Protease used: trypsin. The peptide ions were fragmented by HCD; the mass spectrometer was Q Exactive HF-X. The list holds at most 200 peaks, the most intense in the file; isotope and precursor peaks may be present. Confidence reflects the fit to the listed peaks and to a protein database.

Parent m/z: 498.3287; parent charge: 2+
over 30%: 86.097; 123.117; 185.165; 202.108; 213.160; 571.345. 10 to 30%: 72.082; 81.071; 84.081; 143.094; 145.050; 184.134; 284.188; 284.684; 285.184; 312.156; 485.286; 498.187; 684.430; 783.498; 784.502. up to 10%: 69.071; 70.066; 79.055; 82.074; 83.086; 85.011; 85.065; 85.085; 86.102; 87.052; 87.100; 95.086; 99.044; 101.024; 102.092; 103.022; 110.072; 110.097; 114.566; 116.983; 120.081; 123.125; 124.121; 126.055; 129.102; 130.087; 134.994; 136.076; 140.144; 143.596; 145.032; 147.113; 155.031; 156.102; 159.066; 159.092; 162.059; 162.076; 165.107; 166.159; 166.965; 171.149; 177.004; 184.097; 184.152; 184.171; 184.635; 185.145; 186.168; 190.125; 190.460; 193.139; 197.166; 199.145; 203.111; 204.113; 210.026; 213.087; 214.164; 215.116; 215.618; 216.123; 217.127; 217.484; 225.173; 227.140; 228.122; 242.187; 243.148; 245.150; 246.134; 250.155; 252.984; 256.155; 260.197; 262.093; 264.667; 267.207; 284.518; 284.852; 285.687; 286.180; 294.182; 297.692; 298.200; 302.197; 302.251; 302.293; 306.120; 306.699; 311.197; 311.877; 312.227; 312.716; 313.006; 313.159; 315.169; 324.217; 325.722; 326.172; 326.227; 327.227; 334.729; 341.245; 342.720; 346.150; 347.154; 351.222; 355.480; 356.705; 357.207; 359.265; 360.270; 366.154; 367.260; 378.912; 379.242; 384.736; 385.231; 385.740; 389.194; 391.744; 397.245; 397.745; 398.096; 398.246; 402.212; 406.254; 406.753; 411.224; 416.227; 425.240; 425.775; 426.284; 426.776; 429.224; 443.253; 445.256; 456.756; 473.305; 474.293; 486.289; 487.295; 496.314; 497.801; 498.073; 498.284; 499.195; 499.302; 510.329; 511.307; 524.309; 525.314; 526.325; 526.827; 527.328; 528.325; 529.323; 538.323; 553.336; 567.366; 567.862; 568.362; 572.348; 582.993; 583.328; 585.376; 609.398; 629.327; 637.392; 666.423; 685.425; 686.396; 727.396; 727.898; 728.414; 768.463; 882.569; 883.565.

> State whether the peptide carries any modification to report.
Negative.

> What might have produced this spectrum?
1. LVVLPDVLK	99%

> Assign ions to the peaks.
mz,ion
147.113,y1
260.197,y2
359.265,y3
474.293,y4
571.345,y5
286.180,y5 2+
684.430,y6
342.720,y6 2+
783.498,y7
882.569,y8
213.160,b2
312.227,b3
637.392,b6
129.102,y1-H2O
130.087,y1-NH3
242.187,y2-H2O
553.336,y5-H2O
666.423,y6-H2O
185.165,a2
609.398,a6
312.156,int. PDV
326.172,int. LPD
425.240,int. VLPD
70.066,imm(P)
72.082,imm(V)
84.081,imm(K-NH3)
86.097,imm(L/I)
85.085,imm(K-NH3) 13C
87.100,imm(L/I) 13C
186.168,a2 13C
214.164,b2 13C
360.270,y3 13C
572.348,y5 13C
784.502,y7 13C
883.565,y8 13C

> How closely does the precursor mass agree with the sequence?
With a calculated m/z of 498.3286, the error comes to +0.2 ppm.

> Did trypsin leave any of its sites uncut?
None present.